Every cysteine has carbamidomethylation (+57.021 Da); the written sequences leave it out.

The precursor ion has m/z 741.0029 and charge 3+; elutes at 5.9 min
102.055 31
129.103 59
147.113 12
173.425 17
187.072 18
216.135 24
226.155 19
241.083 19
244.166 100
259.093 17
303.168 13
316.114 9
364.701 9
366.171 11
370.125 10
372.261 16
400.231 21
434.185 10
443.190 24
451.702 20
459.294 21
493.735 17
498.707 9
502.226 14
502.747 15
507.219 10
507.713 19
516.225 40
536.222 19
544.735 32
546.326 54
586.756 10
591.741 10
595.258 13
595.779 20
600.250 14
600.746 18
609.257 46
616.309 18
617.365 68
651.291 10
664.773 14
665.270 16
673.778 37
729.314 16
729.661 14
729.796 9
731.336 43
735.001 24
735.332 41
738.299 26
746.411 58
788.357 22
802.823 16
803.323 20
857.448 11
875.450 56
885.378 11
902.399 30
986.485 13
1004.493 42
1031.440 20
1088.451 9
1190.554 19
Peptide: RKDSEDGNEGEEEEASSKPK
Confidence: 99%
Other contenders: none
Modified residues: none; Share of listed intensity explained: 89%; Backbone bonds with an ion: 16 of 19; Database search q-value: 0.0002; Order not fixed by the main ion series: R1-D3, S4-E5
Marked peaks: y1 at 147.113, y2 at 244.166, y3 at 372.261, y4 at 459.294, y5 at 546.326, y6 at 617.365, y7 at 746.411, y8 at 875.450, y9 at 1004.493, y9^2+ at 502.747, y11 at 1190.554, y11^2+ at 595.779, b3 at 400.231, b5 at 616.309, b6 at 731.336, b6^2+ at 366.171, b7 at 788.357, b8 at 902.399, b8^2+ at 451.702, b9 at 1031.440, b9^2+ at 516.225, b10^2+ at 544.735, b11^2+ at 609.257, b12^2+ at 673.778, b13^2+ at 738.299, b14^2+ at 802.823, y1-H2O at 129.103, y2-H2O at 226.155, y7-H2O^2+ at 364.701, y8-H2O at 857.448, y9-H2O at 986.485, y12-H2O^2+ at 651.291, b8-NH3 at 885.378, b8-NH3^2+ at 443.190, b9-H2O^2+ at 507.219, b9-NH3^2+ at 507.713, b10-NH3^2+ at 536.222, b11-H2O^2+ at 600.250, b11-NH3^2+ at 600.746, b12-H2O^2+ at 664.773, b12-NH3^2+ at 665.270, p-H2O^3+ at 735.001, p-NH3^3+ at 735.332, int. EG at 187.072, int. SK at 216.135, int. EE-H2O at 241.083, int. EE at 259.093, int. SSK at 303.168, int. EGE at 316.114, Imm-E at 102.055, b14^2+ M+1 at 803.323

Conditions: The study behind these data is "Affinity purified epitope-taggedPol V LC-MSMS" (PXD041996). This sample is of Arabidopsis thaliana origin. For digestion, trypsin was used. The spectra come from Q Exactive, and fragmentation was by HCD.